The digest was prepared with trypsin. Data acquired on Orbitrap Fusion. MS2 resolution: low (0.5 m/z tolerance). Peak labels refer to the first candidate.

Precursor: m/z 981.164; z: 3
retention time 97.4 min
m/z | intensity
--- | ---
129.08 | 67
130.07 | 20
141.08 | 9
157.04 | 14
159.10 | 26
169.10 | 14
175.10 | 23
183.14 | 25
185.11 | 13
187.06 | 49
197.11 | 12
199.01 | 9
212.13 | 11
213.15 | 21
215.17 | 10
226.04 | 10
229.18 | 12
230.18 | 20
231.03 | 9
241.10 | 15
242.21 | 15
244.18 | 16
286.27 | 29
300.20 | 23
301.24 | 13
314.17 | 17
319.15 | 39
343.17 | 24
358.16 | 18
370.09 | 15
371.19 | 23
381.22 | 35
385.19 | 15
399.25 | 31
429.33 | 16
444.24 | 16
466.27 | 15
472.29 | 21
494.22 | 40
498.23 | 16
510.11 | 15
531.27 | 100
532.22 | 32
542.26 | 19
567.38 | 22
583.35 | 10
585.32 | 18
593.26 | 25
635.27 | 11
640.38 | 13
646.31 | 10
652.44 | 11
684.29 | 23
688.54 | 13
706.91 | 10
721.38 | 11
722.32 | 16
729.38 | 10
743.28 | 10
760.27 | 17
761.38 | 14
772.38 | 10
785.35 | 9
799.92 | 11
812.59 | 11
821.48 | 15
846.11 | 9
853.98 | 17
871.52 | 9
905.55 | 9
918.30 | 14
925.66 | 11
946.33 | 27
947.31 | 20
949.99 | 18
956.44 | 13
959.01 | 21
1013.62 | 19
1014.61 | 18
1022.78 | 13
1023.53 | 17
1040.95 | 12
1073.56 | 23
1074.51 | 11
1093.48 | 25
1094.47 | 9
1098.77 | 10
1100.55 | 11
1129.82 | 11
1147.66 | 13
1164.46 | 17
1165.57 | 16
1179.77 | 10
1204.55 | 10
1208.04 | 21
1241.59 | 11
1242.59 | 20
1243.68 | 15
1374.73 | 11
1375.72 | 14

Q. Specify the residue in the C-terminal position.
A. Arginine, R.

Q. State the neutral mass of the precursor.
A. 2940.470 Da, calculated as (m/z − 1.00728) × 3.

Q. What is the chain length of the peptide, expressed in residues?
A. Residue count: 27.

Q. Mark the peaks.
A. y1 +R 175.10 | y3 +GS 319.15 | y5 +PD 531.27 | y6 +D 646.31 | y7 +N 760.27 | y8 +W 946.33 | y9 +F 1093.48 | y10 +A 1164.46 | y12 +PI 1374.73 | y18^2 1022.78 | y20^2 +IT 1129.82 | b2 +GE 187.06 | b4 +VG 343.17 | b5 +E 472.29 | b6 +L 585.32 | b7 +V 684.29 | b8^2 +I 399.25 | y2-H2O 244.18 | y7-NH3 743.28 | b2-H2O 169.10 | a5 444.24 | imm W 159.10 | y5 13C 532.22 | y8 13C 947.31 | y9 13C 1094.47 | y10 13C 1165.57

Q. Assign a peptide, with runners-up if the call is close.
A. GEVGELVITKPLPSM(ox)PIAFWNDPDGSR [0.99]

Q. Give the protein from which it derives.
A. Acetoacetyl-CoA synthase (MSMEG_6024, A0R511), residues 453 to 479.

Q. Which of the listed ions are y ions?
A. y1, y3, y5, y6, y7, y8, y9, y10, y12, y18 and y20.

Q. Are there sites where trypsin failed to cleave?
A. There are none.